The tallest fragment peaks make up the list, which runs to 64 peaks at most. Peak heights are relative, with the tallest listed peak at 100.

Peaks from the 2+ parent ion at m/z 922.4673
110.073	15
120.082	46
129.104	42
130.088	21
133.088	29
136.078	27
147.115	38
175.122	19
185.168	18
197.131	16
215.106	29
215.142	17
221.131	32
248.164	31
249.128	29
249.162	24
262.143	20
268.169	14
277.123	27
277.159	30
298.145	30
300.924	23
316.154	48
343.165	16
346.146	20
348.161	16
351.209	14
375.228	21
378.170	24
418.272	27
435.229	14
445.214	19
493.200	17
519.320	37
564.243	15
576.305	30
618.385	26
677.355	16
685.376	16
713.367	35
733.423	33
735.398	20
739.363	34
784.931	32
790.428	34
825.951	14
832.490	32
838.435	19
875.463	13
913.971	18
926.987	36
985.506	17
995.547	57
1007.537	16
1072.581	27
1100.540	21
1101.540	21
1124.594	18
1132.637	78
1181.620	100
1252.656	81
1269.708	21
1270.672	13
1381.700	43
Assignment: VDTFEAGEYVDVTGITK
Chance of being right: 0.99
Runners-up: none close
Modified residues: none
Formula: C82H126N18O30
Precursor error: +17.0 ppm
Cleavages seen: 14 of 16
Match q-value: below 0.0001
Precursor neutral mass: 1842.920 Da
Residues the ladder does not order: V1-D2, G14-I15
Peak annotations: y1 (147.115), y2 (248.164), y4 (418.272), y5 (519.320), y6 (618.385), y7 (733.423), y8 (832.490), y9 (995.547), y10 (1124.594), y11 (1181.620), y12 (1252.656), y13 (1381.700), b2 (215.106), b3 (316.154), y1-18 (129.104), y1-17 (130.088), b3-18 (298.145), b4-18 (445.214), internal-IT-18 (197.131), internal-IT (215.142), internal-TF-28 (221.131), internal-TF (249.128), internal-FE (277.123), internal-FEA (348.161), internal-TFE (378.170), internal-DTFE (493.200), imm F (120.082), imm Y (136.078)

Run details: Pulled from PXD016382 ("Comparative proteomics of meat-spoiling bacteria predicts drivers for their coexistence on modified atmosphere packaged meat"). Experimental condition: material: bacterial cells; medium: meat simulation medium; time: exponential growth phase. Enzymatic digestion was performed using trypsin. Measured on Q Exactive HF-X (HCD).